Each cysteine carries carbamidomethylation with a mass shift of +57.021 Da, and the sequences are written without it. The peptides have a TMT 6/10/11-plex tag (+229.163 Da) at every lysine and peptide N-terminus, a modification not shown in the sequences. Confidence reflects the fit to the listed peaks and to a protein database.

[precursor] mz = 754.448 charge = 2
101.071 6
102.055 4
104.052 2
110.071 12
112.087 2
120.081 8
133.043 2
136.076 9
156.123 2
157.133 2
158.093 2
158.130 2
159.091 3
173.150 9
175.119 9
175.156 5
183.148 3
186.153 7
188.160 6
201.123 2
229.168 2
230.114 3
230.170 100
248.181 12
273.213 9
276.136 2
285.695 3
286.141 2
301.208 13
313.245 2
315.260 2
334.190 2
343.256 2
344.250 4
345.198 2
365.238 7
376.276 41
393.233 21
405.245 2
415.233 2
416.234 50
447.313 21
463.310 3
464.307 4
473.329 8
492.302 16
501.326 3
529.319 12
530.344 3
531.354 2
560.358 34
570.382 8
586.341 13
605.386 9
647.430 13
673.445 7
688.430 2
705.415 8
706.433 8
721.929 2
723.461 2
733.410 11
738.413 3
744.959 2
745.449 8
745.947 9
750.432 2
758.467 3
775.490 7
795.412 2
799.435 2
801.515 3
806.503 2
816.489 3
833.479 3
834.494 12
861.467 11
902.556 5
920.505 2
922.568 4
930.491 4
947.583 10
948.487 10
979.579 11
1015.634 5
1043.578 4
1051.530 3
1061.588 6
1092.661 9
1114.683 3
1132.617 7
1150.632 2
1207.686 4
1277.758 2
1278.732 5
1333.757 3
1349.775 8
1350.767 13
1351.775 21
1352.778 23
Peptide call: ADLGFQSIAK
Assignment confidence: 99%
Could also be: -
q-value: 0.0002
Protein match: Apolipoprotein B (APOB, A0A8I3S4D1)
Position in protein: 3996-4005
Organism: Canis lupus
Residues the ladder does not order: S7-I8
Marked peaks: 376.276 y1; 447.313 y2; 647.430 y4; 775.490 y5; 979.579 y7; 1092.661 y8; 1207.686 y9; 301.208 b1; 416.234 b2; 529.319 b3; 586.341 b4; 733.410 b5; 861.467 b6; 1061.588 b8; 1132.617 b9; 758.467 y5-NH3; 930.491 b7-H2O; 1043.578 b8-H2O; 273.213 a1; 501.326 a3; 705.415 a5; 833.479 a6; 745.449 prec-H2O²⁺; 286.141 int. DLG; 101.071 Q immonium; 120.081 F immonium; 230.170 tag ion; 745.947 prec-H2O²⁺ isotope

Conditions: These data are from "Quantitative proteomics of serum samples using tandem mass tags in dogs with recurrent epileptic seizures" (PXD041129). Sample origin: Canis lupus. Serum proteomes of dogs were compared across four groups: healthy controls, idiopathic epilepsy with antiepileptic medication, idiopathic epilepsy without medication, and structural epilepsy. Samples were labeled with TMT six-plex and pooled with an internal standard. Conditions of this sample: material: serum. The digestion used trypsin. The experiment used Q Exactive as its mass spectrometer.